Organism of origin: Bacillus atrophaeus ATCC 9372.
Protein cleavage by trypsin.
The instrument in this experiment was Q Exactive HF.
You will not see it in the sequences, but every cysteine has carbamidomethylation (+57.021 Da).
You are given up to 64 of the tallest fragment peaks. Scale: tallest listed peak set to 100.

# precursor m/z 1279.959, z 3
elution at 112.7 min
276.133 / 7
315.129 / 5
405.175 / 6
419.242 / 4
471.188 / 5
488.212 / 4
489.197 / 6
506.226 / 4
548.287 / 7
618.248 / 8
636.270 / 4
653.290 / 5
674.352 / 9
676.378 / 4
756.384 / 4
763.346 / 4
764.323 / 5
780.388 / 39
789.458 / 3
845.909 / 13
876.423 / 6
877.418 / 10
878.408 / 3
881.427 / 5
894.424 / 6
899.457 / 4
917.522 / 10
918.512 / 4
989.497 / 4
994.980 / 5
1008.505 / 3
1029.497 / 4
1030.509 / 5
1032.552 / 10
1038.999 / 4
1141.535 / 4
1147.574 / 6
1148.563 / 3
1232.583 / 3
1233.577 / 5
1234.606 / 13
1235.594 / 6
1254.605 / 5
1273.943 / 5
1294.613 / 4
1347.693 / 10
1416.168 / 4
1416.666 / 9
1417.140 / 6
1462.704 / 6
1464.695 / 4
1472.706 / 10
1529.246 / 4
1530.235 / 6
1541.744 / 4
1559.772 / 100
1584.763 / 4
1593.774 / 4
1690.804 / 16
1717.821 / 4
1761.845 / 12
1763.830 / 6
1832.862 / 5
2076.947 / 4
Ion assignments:
419.242,y3 +LMR
548.287,y4 +E
676.378,y5 +K
789.458,y6 +L
917.522,y7 +Q
1032.552,y8 +D
1147.574,y9 +D
1234.606,y10 +S
1347.693,y11 +L
674.352,y11++
1462.704,y12 +D
1559.772,y13 +P
780.388,y13++
1690.804,y14 +M
845.909,y14++
1761.845,y15 +A
881.427,y15++
1832.862,y16 +A
1294.613,y23++
1416.168,y25++ +NE
1472.706,y26++ +L
1529.246,y27++ +I
276.133,b2 +QF
405.175,b3 +E
506.226,b4 +T
653.290,b5 +F
894.424,b7 +QI
1038.999,b18++
1541.744,y13-H2O
1029.497,y18-H2O++
1584.763,y28-NH3++
488.212,b4-H2O
489.197,b4-NH3
636.270,b5-NH3
763.346,b6-H2O
764.323,b6-NH3
876.423,b7-H2O
877.418,b7-NH3
989.497,b8-H2O
1232.583,b10-H2O
1233.577,b10-NH3
994.980,b17-NH3++
1030.509,b18-NH3++
1273.943,p-H2O+++
315.129,int(NEA)
1416.666,y25++ iso1
Peptide call: QFETFQILNEKGEVVNEAAMPDLSDDQLKELMR
Probability: 0.99
Chemical formula: C166H265N43O57S2
Intensity explained: 83%
Cleavages seen: 22 of 32
Protein match: Pyruvate dehydrogenase E1 component subunit alpha (BATR1942_05060, A0ABN3Z841)
Residues: 22-54
Precursor neutral mass: 3836.855 Da
Stretches of unproven order: Q1-F2, N9-E10, K11-E17, L31-R33